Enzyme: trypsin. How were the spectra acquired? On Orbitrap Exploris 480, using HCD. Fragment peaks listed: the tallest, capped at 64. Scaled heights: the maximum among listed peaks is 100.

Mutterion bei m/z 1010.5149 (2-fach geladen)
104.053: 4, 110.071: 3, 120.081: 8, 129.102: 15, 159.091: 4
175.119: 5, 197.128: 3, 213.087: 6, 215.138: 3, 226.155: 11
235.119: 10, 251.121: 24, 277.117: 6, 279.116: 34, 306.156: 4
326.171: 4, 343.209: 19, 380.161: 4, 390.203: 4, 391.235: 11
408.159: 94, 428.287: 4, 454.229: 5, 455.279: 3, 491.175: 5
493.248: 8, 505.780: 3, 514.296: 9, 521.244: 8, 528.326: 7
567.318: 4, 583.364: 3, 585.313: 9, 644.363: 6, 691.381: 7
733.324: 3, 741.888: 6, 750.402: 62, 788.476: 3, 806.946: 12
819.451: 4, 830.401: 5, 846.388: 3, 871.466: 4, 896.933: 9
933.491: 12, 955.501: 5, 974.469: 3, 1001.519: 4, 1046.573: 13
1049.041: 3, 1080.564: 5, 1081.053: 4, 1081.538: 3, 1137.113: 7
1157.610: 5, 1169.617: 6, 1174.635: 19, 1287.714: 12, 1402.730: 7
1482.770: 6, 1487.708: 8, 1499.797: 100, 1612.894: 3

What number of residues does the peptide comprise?
Residue count: 17.

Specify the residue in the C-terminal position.
R, arginine.

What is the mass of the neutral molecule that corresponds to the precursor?
2019.015 Da, obtained as 2 × (m/z − 1.00728).

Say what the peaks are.
| m/z | ion |
|---|---|
| 175.119 | y1 +R |
| 343.209 | y3 +PA |
| 528.326 | y5 +GK |
| 819.451 | y7 +QY |
| 933.491 | y8 +N |
| 1046.573 | y9 +L |
| 1174.635 | y10 +Q |
| 1287.714 | y11 +I |
| 644.363 | y11 2+ |
| 1499.797 | y13 +PD |
| 750.402 | y13 2+ |
| 1612.894 | y14 +I |
| 806.946 | y14 2+ |
| 871.466 | y15 2+ +E |
| 279.116 | b2 +MF |
| 408.159 | b3 +E |
| 521.244 | b4 +I |
| 733.324 | b6 +PD |
| 974.469 | b8 +IQ |
| 1157.610 | y10-NH3 |
| 1482.770 | y13-NH3 |
| 741.888 | y13-NH3 2+ |
| 251.121 | a2 |
| 380.161 | a3 |
| 493.248 | a4 |
| 1001.519 | precursor-H2O 2+ |
| 213.087 | PD internal |
| 226.155 | KP internal |
| 277.117 | FE internal |
| 326.171 | IPD internal |
| 390.203 | FEI internal |
| 454.229 | PDIQ internal |
| 567.318 | PDIQL internal |
| 104.053 | immonium M |
| 120.081 | immonium F |

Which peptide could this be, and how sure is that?
MFEIPDIQLNQYGKPAR
Confidence: probable
Runners-up: none close

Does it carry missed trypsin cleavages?
No missed cleavages.

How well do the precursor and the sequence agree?
Calc. m/z 1010.5197, error -4.7 ppm.